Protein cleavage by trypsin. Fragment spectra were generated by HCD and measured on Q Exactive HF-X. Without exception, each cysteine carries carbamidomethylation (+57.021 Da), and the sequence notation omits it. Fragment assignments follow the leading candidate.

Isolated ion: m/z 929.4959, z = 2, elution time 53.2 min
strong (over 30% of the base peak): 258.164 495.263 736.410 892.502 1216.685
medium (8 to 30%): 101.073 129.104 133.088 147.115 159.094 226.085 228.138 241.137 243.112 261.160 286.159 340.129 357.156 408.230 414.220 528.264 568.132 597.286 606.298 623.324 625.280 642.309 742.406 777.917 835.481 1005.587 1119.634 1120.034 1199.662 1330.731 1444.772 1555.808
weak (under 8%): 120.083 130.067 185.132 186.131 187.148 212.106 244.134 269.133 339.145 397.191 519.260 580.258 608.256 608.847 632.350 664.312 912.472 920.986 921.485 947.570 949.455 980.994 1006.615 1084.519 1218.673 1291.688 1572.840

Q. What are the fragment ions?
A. y1 +K at 147.115 | y2 +N at 261.160 | y3 +F at 408.230 | y4 +S at 495.263 | y5 +Q at 623.324 | y6 +L at 736.410 | y7 +V at 835.481 | y8 +G at 892.502 | y9 +L at 1005.587 | y10 +N at 1119.634 | y11 +P at 1216.685 | y11^2 at 608.847 | y12 +N at 1330.731 | y13 +N at 1444.772 | y14 +Q at 1572.840 | b2 +WV at 286.159 | b3 +Q at 414.220 | b4 +N at 528.264 | b5 +N at 642.309 | y1-H2O at 129.104 | y2-NH3 at 244.134 | y5-NH3 at 606.298 | y11-NH3 at 1199.662 | y14-NH3 at 1555.808 | y14-H2O^2 at 777.917 | b3-NH3 at 397.191 | b5-NH3 at 625.280 | a2 at 258.164 | p-NH3^2 at 920.986 | int NP at 212.106 | int VQ at 228.138 | int QN at 243.112 | int QNN at 357.156 | imm Q at 101.073 | imm F at 120.083 | imm W at 159.094 | p-NH3^2 M+1 at 921.485

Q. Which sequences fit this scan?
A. WVQNNPNLGVLQSFNK - almost certain